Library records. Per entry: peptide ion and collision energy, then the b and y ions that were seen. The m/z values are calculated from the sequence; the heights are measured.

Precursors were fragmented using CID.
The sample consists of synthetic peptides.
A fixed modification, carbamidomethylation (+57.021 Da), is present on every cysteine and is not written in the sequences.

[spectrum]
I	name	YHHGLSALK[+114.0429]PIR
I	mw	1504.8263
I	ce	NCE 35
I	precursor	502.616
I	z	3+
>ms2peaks
MZ 175.119 relInt 10 ann y1
MZ 193.132 relInt 2 ann y3^2
MZ 288.203 relInt 5 ann y2
MZ 301.130 relInt 20 ann b2
MZ 304.651 relInt 3 ann b5^2
MZ 314.200 relInt 16 ann y4^2
MZ 348.167 relInt 7 ann b6^2
MZ 370.742 relInt 22 ann y5^2
MZ 383.685 relInt 43 ann b7^2
MZ 385.256 relInt 100 ann y3
MZ 406.261 relInt 8 ann y6^2
MZ 438.188 relInt 6 ann b3
MZ 440.227 relInt 37 ann b8^2
MZ 449.777 relInt 10 ann y7^2
MZ 495.210 relInt 11 ann b4
MZ 534.830 relInt 28 ann y9^2
MZ 561.296 relInt 73 ann b9^2
MZ 603.359 relInt 52 ann y10^2
MZ 608.294 relInt 28 ann b5
MZ 609.823 relInt 68 ann b10^2
MZ 627.394 relInt 37 ann y4
MZ 666.365 relInt 10 ann b11^2
MZ 671.889 relInt 5 ann y11^2
MZ 695.326 relInt 5 ann b6
MZ 740.478 relInt 9 ann y5
MZ 766.363 relInt 7 ann b7
MZ 811.515 relInt 3 ann y6
MZ 879.447 relInt 8 ann b8
MZ 898.547 relInt 2 ann y7
MZ 1121.585 relInt 1 ann b9

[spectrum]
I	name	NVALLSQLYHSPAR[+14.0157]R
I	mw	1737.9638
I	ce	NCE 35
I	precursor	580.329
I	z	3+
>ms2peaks
MZ 214.119 relInt 5 ann b2
MZ 285.156 relInt 5 ann b3
MZ 398.240 relInt 2 ann b4
MZ 450.744 relInt 2 ann y7^2
MZ 511.324 relInt 2 ann b5
MZ 571.315 relInt 6 ann y9^2
MZ 614.831 relInt 16 ann y10^2
MZ 662.356 relInt 1 ann b12^2
MZ 671.373 relInt 23 ann y11^2
MZ 726.414 relInt 1 ann b7
MZ 727.915 relInt 14 ann y12^2
MZ 763.434 relInt 100 ann y13^2

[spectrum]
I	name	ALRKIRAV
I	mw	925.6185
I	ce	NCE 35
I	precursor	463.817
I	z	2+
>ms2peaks
MZ 185.128 relInt 6 ann b2
MZ 189.123 relInt 19 ann y2
MZ 341.230 relInt 31 ann b3
MZ 345.224 relInt 6 ann y3
MZ 369.758 relInt 81 ann b6^2
MZ 371.756 relInt 6 ann y6^2
MZ 405.277 relInt 100 ann b7^2
MZ 428.298 relInt 12 ann y7^2
MZ 458.309 relInt 19 ann y4
MZ 586.404 relInt 62 ann y5
MZ 738.510 relInt 12 ann b6
MZ 809.547 relInt 6 ann b7

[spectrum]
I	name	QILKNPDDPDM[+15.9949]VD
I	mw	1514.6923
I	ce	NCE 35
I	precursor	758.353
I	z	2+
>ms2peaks
MZ 233.113 relInt 2 ann y2
MZ 242.150 relInt 9 ann b2
MZ 355.234 relInt 11 ann b3
MZ 380.149 relInt 5 ann y3
MZ 483.329 relInt 10 ann b4
MZ 495.176 relInt 6 ann y4
MZ 511.269 relInt 7 ann b9^2
MZ 568.783 relInt 2 ann b10^2
MZ 581.240 relInt 20 ann y10^2
MZ 592.228 relInt 100 ann y5
MZ 597.372 relInt 16 ann b5
MZ 637.782 relInt 7 ann y11^2
MZ 642.300 relInt 20 ann b11^2
MZ 691.835 relInt 70 ann b12^2
MZ 694.425 relInt 6 ann b6
MZ 707.255 relInt 29 ann y6
MZ 809.452 relInt 13 ann b7
MZ 822.282 relInt 1 ann y7
MZ 919.335 relInt 54 ann y8
MZ 924.479 relInt 45 ann b8
MZ 1033.378 relInt 47 ann y9
MZ 1136.558 relInt 3 ann b10
MZ 1161.473 relInt 18 ann y10
MZ 1274.557 relInt 22 ann y11
MZ 1283.594 relInt 1 ann b11

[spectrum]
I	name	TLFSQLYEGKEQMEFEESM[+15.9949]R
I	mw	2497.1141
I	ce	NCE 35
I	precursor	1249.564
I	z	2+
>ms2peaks
MZ 409.186 relInt 11 ann y3
MZ 449.239 relInt 2 ann b4
MZ 538.229 relInt 16 ann y4
MZ 577.298 relInt 7 ann b5
MZ 667.272 relInt 18 ann y5
MZ 690.382 relInt 16 ann b6
MZ 712.856 relInt 16 ann b12^2
MZ 730.313 relInt 7 ann y11^2
MZ 758.824 relInt 18 ann y12^2
MZ 778.377 relInt 11 ann b13^2
MZ 814.340 relInt 39 ann y6
MZ 823.345 relInt 5 ann y13^2
MZ 842.898 relInt 5 ann b14^2
MZ 853.445 relInt 14 ann b7
MZ 904.877 relInt 11 ann y14^2
MZ 943.383 relInt 20 ann y7
MZ 961.419 relInt 14 ann y15^2
MZ 980.953 relInt 11 ann b16^2
MZ 982.488 relInt 23 ann b8
MZ 1025.448 relInt 5 ann y16^2
MZ 1039.510 relInt 9 ann b9
MZ 1068.964 relInt 34 ann y17^2
MZ 1074.423 relInt 34 ann y8
MZ 1142.498 relInt 59 ann y18^2
MZ 1162.509 relInt 7 ann b19^2
MZ 1167.604 relInt 25 ann b10
MZ 1202.482 relInt 48 ann y9
MZ 1296.647 relInt 27 ann b11
MZ 1331.524 relInt 75 ann y10
MZ 1424.706 relInt 20 ann b12
MZ 1459.619 relInt 14 ann y11
MZ 1516.641 relInt 100 ann y12
MZ 1555.746 relInt 14 ann b13
MZ 1645.683 relInt 52 ann y13
MZ 1684.789 relInt 32 ann b14
MZ 1808.747 relInt 45 ann y14
MZ 1831.857 relInt 14 ann b15
MZ 1921.831 relInt 9 ann y15
MZ 1960.900 relInt 11 ann b16

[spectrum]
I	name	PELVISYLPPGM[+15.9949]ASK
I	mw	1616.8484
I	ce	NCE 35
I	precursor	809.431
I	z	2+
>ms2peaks
MZ 340.187 relInt 5 ann b3
MZ 439.255 relInt 8 ann b4
MZ 552.339 relInt 9 ann b5
MZ 606.292 relInt 3 ann y6
MZ 639.371 relInt 10 ann b6
MZ 696.384 relInt 5 ann y13^2
MZ 703.344 relInt 100 ann y7
MZ 760.905 relInt 2 ann y14^2
MZ 802.435 relInt 2 ann b7
MZ 816.428 relInt 12 ann y8
MZ 915.519 relInt 45 ann b8
MZ 979.492 relInt 10 ann y9
MZ 1012.571 relInt 5 ann b9
MZ 1066.524 relInt 21 ann y10
MZ 1179.608 relInt 14 ann y11
MZ 1278.676 relInt 4 ann y12
MZ 1384.718 relInt 1 ann b13
MZ 1391.760 relInt 2 ann y13
MZ 1471.750 relInt 3 ann b14

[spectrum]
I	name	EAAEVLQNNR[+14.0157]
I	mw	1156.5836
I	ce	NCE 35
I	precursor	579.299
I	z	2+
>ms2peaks
MZ 189.135 relInt 4 ann y1
MZ 201.087 relInt 11 ann b2
MZ 272.124 relInt 5 ann b3
MZ 303.178 relInt 12 ann y2
MZ 329.685 relInt 4 ann y5^2
MZ 379.219 relInt 1 ann y6^2
MZ 401.167 relInt 10 ann b4
MZ 417.220 relInt 39 ann y3
MZ 443.741 relInt 6 ann y7^2
MZ 479.259 relInt 17 ann y8^2
MZ 500.235 relInt 31 ann b5
MZ 514.778 relInt 3 ann y9^2
MZ 545.279 relInt 72 ann y4
MZ 613.319 relInt 21 ann b6
MZ 658.363 relInt 100 ann y5
MZ 741.378 relInt 16 ann b7
MZ 757.432 relInt 44 ann y6
MZ 855.421 relInt 6 ann b8
MZ 886.474 relInt 11 ann y7
MZ 957.511 relInt 6 ann y8
MZ 969.464 relInt 3 ann b9

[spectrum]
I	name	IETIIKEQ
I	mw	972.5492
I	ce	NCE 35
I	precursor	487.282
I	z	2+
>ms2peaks
MZ 243.134 relInt 50 ann b2
MZ 259.153 relInt 4 ann y4^2
MZ 276.119 relInt 6 ann y2
MZ 315.695 relInt 4 ann y5^2
MZ 344.182 relInt 14 ann b3
MZ 366.219 relInt 8 ann y6^2
MZ 404.214 relInt 56 ann y3
MZ 414.247 relInt 23 ann b7^2
MZ 430.740 relInt 23 ann y7^2
MZ 457.266 relInt 24 ann b4
MZ 517.298 relInt 37 ann y4
MZ 570.350 relInt 10 ann b5
MZ 630.382 relInt 16 ann y5
MZ 698.445 relInt 7 ann b6
MZ 731.430 relInt 100 ann y6
MZ 827.487 relInt 9 ann b7
MZ 860.472 relInt 9 ann y7

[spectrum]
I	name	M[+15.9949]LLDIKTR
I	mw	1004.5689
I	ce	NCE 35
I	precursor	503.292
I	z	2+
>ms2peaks
MZ 175.119 relInt 8 ann y1
MZ 259.176 relInt 2 ann y4^2
MZ 261.127 relInt 41 ann b2
MZ 276.167 relInt 11 ann y2
MZ 316.690 relInt 1 ann y5^2
MZ 365.712 relInt 4 ann b6^2
MZ 373.232 relInt 20 ann y6^2
MZ 374.211 relInt 16 ann b3
MZ 404.262 relInt 8 ann y3
MZ 416.236 relInt 8 ann b7^2
MZ 429.774 relInt 20 ann y7^2
MZ 489.238 relInt 8 ann b4
MZ 517.346 relInt 4 ann y4
MZ 602.322 relInt 12 ann b5
MZ 632.373 relInt 22 ann y5
MZ 730.417 relInt 7 ann b6
MZ 745.457 relInt 100 ann y6
MZ 831.464 relInt 6 ann b7
MZ 858.541 relInt 9 ann y7

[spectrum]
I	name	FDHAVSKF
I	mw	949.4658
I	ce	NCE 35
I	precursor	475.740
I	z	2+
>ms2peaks
MZ 166.086 relInt 12 ann y1
MZ 263.103 relInt 5 ann b2
MZ 294.181 relInt 6 ann y2
MZ 344.692 relInt 100 ann y6^2
MZ 381.213 relInt 16 ann y3
MZ 393.201 relInt 45 ann b7^2
MZ 400.162 relInt 17 ann b3
MZ 402.206 relInt 25 ann y7^2
MZ 480.282 relInt 7 ann y4
MZ 551.319 relInt 25 ann y5
MZ 570.267 relInt 34 ann b5
MZ 657.299 relInt 26 ann b6
MZ 688.378 relInt 12 ann y6
MZ 785.394 relInt 16 ann b7
MZ 803.405 relInt 6 ann y7

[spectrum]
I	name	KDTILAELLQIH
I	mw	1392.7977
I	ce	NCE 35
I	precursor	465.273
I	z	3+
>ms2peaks
MZ 156.077 relInt 7 ann y1
MZ 199.113 relInt 2 ann y3^2
MZ 255.655 relInt 11 ann y4^2
MZ 269.161 relInt 17 ann y2
MZ 286.176 relInt 3 ann b5^2
MZ 312.197 relInt 26 ann y5^2
MZ 321.695 relInt 9 ann b6^2
MZ 376.719 relInt 6 ann y6^2
MZ 386.216 relInt 17 ann b7^2
MZ 397.219 relInt 56 ann y3
MZ 412.237 relInt 10 ann y7^2
MZ 442.758 relInt 51 ann b8^2
MZ 458.261 relInt 6 ann b4
MZ 499.300 relInt 35 ann b9^2
MZ 510.303 relInt 100 ann y4
MZ 563.329 relInt 22 ann b10^2
MZ 571.345 relInt 22 ann b5
MZ 619.871 relInt 14 ann b11^2
MZ 623.388 relInt 27 ann y5
MZ 642.382 relInt 17 ann b6
MZ 752.430 relInt 7 ann y6
MZ 771.425 relInt 51 ann b7
MZ 823.467 relInt 3 ann y7
MZ 884.509 relInt 20 ann b8

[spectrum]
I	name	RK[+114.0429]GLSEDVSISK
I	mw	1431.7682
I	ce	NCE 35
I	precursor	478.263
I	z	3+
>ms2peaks
MZ 147.113 relInt 3 ann y1
MZ 200.127 relInt 3 ann b2^2
MZ 228.638 relInt 2 ann b3^2
MZ 234.145 relInt 19 ann y2
MZ 267.168 relInt 2 ann y5^2
MZ 285.180 relInt 17 ann b4^2
MZ 324.682 relInt 2 ann y6^2
MZ 328.696 relInt 24 ann b5^2
MZ 347.229 relInt 14 ann y3
MZ 389.203 relInt 6 ann y7^2
MZ 393.217 relInt 51 ann b6^2
MZ 399.246 relInt 9 ann b2
MZ 432.719 relInt 49 ann y8^2
MZ 434.261 relInt 91 ann y4
MZ 450.730 relInt 43 ann b7^2
MZ 456.268 relInt 22 ann b3
MZ 489.261 relInt 1 ann y9^2
MZ 500.265 relInt 45 ann b8^2
MZ 517.772 relInt 4 ann y10^2
MZ 533.329 relInt 44 ann y5
MZ 543.781 relInt 12 ann b9^2
MZ 569.352 relInt 69 ann b4
MZ 600.323 relInt 10 ann b10^2
MZ 638.841 relInt 8 ann y11^2
MZ 643.839 relInt 13 ann b11^2
MZ 648.356 relInt 100 ann y6
MZ 656.384 relInt 17 ann b5
MZ 777.399 relInt 33 ann y7
MZ 785.426 relInt 5 ann b6
MZ 864.431 relInt 20 ann y8
MZ 900.453 relInt 3 ann b7

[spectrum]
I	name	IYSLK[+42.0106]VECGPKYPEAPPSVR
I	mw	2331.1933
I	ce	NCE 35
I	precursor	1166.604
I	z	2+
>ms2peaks
MZ 458.272 relInt 2 ann y4
MZ 555.325 relInt 37 ann y5
MZ 626.362 relInt 30 ann y6
MZ 647.376 relInt 2 ann b5
MZ 729.364 relInt 3 ann y13^2
MZ 746.445 relInt 2 ann b6
MZ 755.405 relInt 3 ann y7
MZ 793.885 relInt 3 ann y14^2
MZ 843.419 relInt 5 ann y15^2
MZ 852.457 relInt 100 ann y8
MZ 853.927 relInt 35 ann b14^2
MZ 875.487 relInt 5 ann b7
MZ 889.445 relInt 2 ann b15^2
MZ 928.472 relInt 9 ann y16^2
MZ 985.014 relInt 2 ann y17^2
MZ 986.498 relInt 1 ann b17^2
MZ 1015.521 relInt 34 ann y9
MZ 1028.530 relInt 18 ann y18^2
MZ 1030.014 relInt 4 ann b18^2
MZ 1035.518 relInt 5 ann b8
MZ 1079.548 relInt 1 ann b19^2
MZ 1092.539 relInt 6 ann b9
MZ 1110.062 relInt 5 ann y19^2
MZ 1143.616 relInt 3 ann y10
MZ 1189.592 relInt 1 ann b10
MZ 1240.668 relInt 16 ann y11
MZ 1297.690 relInt 23 ann y12
MZ 1317.687 relInt 5 ann b11
MZ 1457.721 relInt 25 ann y13
MZ 1480.750 relInt 50 ann b12
MZ 1577.803 relInt 2 ann b13
MZ 1586.763 relInt 23 ann y14
MZ 1685.832 relInt 16 ann y15
MZ 1706.846 relInt 14 ann b14
MZ 1777.883 relInt 18 ann b15
MZ 1855.937 relInt 2 ann y16
MZ 1971.988 relInt 1 ann b17

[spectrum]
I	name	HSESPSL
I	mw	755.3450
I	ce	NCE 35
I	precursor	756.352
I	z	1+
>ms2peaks
MZ 219.134 relInt 2 ann y2
MZ 225.098 relInt 18 ann b2
MZ 316.187 relInt 50 ann y3
MZ 354.141 relInt 19 ann b3
MZ 403.219 relInt 22 ann y4
MZ 441.173 relInt 100 ann b4
MZ 532.261 relInt 6 ann y5
MZ 538.226 relInt 6 ann b5
MZ 619.293 relInt 8 ann y6
MZ 625.258 relInt 27 ann b6